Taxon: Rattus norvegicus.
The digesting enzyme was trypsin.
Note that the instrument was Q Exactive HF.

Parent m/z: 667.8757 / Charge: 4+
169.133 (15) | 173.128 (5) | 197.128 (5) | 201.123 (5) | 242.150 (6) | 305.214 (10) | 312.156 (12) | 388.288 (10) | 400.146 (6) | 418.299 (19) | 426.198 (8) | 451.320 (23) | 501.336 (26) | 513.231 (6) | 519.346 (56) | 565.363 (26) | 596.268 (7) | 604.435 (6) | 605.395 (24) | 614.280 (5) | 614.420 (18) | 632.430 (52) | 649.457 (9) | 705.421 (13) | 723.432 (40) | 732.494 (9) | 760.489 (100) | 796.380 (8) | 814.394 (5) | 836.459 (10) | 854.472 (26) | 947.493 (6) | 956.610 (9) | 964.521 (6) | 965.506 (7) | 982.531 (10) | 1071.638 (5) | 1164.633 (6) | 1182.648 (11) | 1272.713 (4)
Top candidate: [TMTpro]-LTLQPVDNSTISLQMGTNK[TMTpro] (confidence 99%)
Calculated mass: 2667.4762 Da | Precursor mass error: -1.0 ppm | Intensity explained: 88% | Stretches of unproven order: P5-V6, N8-S9, T10-I11, S12-L13, G16-T17
Labelled peaks: 760.489: b4, 519.346: b2, 632.430: b3, 723.432: y4, 565.363: y2, 501.336: b2-H2O, 854.472: y5, 451.320: y1, 418.299: b1, 614.420: b3-H2O, 169.133: internal-PV-CO, 705.421: y4-H2O, 312.156: internal-PVD, 1182.648: y8, 305.214: cleaved tag, 836.459: y5-H2O, 982.531: y6, 732.494: a4, 956.610: b6, 426.198: internal-PVDN, 965.506: y6-NH3, 513.231: internal-PVDNS, 604.435: a3, 964.521: y6-H2O, 242.150: internal-LQ, 1164.633: y8-H2O, 173.128: internal-IS-CO, 197.128: internal-PV, 1071.638: b7, 201.123: internal-IS, 614.280: internal-PVDNST, 1272.713: b9